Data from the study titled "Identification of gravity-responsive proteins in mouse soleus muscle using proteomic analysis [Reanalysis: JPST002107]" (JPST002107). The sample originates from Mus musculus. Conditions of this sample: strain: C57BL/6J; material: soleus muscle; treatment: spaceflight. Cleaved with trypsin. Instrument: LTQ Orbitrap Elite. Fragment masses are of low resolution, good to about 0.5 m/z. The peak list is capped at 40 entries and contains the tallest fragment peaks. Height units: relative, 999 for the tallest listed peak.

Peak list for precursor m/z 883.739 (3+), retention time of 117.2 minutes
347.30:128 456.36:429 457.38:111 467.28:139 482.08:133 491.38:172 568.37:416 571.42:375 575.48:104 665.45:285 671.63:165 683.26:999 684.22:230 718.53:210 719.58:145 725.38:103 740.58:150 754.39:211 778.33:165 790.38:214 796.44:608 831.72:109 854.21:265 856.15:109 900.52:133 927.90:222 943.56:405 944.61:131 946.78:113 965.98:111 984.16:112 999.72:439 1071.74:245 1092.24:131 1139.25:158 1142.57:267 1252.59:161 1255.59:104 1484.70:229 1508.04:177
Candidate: [Carbamidomethyl]-ATAEQLKTVMDDFAQFLDTC[Carbamidomethyl]C[Carbamidomethyl]K
How sure: very weak, 15%
Other possibilities: ATAEQLK[Carbamidomethyl]TVMDDFAQFLDTC[Carbamidomethyl]C[Carbamidomethyl]K, very weak, 10%
Observed mass: 2648.195 Da
Fragment matches for the leading candidate: 467.28 -> y3, 568.37 -> y4, 683.26 -> y5, 796.44 -> y6, 943.56 -> y7, 1071.74 -> y8, 1142.57 -> y9, 671.63 -> b6, 900.52 -> b8, 999.72 -> b9, 1508.04 -> b13, 754.39 -> b13 2+, 854.21 -> b15 2+, 927.90 -> b16 2+, 984.16 -> b17 2+, 1092.24 -> b19 2+, 665.45 -> y5-H2O, 684.22 -> y5 iso1, 944.61 -> y7 iso1